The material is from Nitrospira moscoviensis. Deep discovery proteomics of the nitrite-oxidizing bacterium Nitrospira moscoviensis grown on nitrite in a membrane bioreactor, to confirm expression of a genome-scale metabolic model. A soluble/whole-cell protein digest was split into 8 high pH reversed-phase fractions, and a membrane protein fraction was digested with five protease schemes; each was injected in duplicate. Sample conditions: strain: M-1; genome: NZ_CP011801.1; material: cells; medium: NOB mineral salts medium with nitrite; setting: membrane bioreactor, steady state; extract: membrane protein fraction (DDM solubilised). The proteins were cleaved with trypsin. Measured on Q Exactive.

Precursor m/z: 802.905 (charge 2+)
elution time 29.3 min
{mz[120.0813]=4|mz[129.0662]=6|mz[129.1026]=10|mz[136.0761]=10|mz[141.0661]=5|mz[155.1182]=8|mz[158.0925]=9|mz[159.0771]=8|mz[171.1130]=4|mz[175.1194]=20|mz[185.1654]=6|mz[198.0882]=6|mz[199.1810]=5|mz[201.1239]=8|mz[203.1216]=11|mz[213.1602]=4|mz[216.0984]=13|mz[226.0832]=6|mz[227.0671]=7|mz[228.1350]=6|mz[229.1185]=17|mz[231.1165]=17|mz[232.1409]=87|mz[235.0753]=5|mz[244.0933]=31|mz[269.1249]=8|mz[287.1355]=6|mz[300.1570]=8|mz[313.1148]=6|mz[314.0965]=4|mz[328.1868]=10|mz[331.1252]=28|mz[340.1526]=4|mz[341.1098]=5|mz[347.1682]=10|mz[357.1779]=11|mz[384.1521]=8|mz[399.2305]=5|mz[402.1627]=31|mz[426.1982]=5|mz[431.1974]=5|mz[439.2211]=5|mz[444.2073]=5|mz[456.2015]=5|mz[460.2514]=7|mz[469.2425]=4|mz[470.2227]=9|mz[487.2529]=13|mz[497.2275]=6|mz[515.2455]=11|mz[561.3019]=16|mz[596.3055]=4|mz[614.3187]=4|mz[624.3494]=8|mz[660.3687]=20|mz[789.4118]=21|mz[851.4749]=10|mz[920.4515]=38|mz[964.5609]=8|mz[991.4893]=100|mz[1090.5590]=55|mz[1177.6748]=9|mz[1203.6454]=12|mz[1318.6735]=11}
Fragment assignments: b2-H2O (141.07) | y1-NH3 (158.09) | b2 (159.08) | int. VA (171.11) | y1 (175.12) | int. LV-CO (185.17) | int. SQ-H2O (198.09) | int. VT (201.12) | int. LV (213.16) | int. SQ (216.10) | int. DL (229.12) | y2 (232.14) | int. QD (244.09) | b3-H2O (269.12) | b3 (287.14) | int. SQD-H2O (313.11) | int. DLV (328.19) | int. SQD (331.13) | y3 (347.17) | int. QDL (357.18) | b4-H2O (384.15) | b4 (402.16) | int. VAME (431.20) | int. SQDL (444.21) | y4 (460.25) | a5 (487.25) | b5 (515.25) | y5 (561.30) | b6-H2O (596.31) | b6 (614.32) | y6 (660.37) | y7 (789.41) | y8 (920.45) | y9 (991.49) | y10 (1090.56) | y11 (1203.65) | y12 (1318.67)
Sequence: ASQDLVAMEVTLDGR 0.99
PTMs: none | Formula: C66H113N19O25S | Calculated monoisotopic mass: 1603.7876 Da | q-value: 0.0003 | Residues whose order the peaks leave open: A1-S2